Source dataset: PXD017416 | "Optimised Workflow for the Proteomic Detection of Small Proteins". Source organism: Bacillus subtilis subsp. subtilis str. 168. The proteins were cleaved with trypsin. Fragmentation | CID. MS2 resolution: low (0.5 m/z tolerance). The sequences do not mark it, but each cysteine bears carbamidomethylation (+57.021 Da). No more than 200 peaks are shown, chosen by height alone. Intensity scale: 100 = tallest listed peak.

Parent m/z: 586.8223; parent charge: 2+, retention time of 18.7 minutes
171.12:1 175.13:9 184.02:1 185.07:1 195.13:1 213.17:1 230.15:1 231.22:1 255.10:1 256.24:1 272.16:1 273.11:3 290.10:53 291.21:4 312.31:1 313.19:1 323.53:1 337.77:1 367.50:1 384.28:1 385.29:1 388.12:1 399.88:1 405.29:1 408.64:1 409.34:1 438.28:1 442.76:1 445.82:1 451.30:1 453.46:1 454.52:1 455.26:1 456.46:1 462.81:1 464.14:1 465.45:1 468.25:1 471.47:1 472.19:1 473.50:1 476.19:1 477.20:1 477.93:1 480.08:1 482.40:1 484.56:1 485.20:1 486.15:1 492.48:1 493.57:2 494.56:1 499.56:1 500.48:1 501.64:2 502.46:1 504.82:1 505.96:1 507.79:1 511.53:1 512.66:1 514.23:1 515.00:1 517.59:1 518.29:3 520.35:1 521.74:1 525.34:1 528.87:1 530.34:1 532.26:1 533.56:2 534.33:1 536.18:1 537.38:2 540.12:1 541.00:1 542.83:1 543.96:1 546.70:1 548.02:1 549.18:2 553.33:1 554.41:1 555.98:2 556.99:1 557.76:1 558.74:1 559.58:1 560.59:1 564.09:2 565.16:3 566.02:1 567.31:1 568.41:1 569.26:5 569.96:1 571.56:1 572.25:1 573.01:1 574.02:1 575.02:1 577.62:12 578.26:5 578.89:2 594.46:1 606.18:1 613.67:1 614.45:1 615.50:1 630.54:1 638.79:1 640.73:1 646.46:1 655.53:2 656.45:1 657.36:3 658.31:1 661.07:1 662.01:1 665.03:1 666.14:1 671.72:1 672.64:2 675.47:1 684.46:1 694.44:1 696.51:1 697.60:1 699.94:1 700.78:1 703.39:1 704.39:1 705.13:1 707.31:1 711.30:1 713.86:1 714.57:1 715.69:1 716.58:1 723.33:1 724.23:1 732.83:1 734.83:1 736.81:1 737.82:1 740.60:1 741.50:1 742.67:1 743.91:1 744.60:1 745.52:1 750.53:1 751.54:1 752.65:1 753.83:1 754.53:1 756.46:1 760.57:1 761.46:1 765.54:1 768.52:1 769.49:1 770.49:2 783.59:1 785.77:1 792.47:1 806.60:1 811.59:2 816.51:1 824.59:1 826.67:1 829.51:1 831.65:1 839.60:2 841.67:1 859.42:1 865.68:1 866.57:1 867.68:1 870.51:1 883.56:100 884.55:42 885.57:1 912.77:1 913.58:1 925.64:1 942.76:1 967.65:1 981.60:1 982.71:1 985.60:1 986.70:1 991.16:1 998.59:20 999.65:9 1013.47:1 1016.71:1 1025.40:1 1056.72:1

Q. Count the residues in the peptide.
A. 10 residues in total.

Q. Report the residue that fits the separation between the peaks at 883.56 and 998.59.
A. The two peaks differ by 115.03; this matches aspartate (D), residue mass 115.03.

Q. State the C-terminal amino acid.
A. Arginine (R)

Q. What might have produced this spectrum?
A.
1) VATNIRIDDR, probability 99%

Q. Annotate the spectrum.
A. 883.56 = b8, 290.10 = y2, 884.55 = b8 iso1, 998.59 = b9, 577.62 = precursor-H2O²⁺, 999.65 = b9 iso1, 175.13 = y1, 273.11 = y2-NH3, 518.29 = y4, 657.36 = y5-NH3, 655.53 = b6, 658.31 = y5-NH3 iso1, 656.45 = b6 iso1